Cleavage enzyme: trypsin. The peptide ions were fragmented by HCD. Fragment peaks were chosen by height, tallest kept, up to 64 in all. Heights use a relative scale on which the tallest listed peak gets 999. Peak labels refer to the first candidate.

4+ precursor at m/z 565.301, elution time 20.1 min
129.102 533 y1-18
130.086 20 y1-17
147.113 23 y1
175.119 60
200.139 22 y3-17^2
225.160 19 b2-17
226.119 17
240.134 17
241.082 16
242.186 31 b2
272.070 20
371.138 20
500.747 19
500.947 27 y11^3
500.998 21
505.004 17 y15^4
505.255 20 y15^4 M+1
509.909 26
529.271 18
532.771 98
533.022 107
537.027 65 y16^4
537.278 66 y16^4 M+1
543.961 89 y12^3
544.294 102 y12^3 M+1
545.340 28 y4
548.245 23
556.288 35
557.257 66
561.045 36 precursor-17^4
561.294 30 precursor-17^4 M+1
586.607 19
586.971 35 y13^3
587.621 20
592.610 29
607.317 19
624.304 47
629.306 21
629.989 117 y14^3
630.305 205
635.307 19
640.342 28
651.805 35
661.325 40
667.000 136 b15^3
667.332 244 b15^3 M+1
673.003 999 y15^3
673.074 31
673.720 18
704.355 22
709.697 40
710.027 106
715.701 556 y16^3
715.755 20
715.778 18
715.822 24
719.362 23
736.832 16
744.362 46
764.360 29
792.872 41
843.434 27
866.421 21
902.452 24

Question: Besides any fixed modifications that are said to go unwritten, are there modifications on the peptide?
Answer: The answer is no.

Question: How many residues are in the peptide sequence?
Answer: 17 residues in total.

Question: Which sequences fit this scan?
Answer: LKEEEERQKREEEERIK (prob. 0.99)